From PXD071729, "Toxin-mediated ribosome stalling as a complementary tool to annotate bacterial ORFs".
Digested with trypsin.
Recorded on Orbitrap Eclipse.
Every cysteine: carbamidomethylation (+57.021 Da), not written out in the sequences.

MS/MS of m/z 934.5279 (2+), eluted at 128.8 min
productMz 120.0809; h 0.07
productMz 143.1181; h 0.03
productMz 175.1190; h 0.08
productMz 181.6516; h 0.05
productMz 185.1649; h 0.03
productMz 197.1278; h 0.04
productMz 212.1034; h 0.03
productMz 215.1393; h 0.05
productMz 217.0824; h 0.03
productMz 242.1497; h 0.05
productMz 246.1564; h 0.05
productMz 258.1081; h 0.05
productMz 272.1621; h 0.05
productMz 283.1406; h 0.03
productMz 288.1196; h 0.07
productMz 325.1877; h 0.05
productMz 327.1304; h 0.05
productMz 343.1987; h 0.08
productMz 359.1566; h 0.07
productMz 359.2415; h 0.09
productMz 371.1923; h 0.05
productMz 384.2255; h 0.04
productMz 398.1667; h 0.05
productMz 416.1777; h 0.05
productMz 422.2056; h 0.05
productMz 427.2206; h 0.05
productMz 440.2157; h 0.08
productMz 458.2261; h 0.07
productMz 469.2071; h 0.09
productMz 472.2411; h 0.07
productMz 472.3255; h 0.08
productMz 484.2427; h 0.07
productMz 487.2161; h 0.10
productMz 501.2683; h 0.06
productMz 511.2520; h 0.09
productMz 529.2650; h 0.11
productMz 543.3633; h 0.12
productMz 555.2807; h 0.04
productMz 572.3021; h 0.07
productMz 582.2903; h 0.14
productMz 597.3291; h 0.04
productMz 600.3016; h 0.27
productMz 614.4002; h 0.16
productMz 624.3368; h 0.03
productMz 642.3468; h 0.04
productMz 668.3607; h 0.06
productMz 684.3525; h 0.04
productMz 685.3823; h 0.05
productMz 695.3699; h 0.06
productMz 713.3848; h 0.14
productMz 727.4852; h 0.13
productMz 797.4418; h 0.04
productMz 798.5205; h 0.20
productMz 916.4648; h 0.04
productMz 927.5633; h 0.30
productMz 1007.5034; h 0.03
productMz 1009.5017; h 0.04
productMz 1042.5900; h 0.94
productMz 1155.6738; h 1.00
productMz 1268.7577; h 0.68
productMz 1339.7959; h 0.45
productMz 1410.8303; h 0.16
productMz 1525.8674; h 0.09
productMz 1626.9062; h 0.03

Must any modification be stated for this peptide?
None to report.

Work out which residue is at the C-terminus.
It is arginine (R).

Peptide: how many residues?
19 residues.

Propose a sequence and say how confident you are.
{"AGITDAALIDEALAALLAR": 0.99}

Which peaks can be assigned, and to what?
ion	m/z
y1	175.1190
internal IT-H2O	197.1278
internal IT	215.1393
internal TD	217.0824
b3	242.1497
y2	246.1564
internal DAA	258.1081
internal GIT	272.1621
internal TDA	288.1196
b4-H2O	325.1877
b4	343.1987
internal TDAA	359.1566
y3	359.2415
internal DAAL	371.1923
b5-H2O	440.2157
b5	458.2261
y4	472.3255
a6	501.2683
b6-H2O	511.2520
b6	529.2650
y5	543.3633
a7	572.3021
b7-H2O	582.2903
b7	600.3016
y6	614.4002
b8-H2O	695.3699
b8	713.3848
y7	727.4852
y8	798.5205
y9	927.5633
y10	1042.5900
y11	1155.6738
y12	1268.7577
y13	1339.7959
y14	1410.8303
y15	1525.8674
y16	1626.9062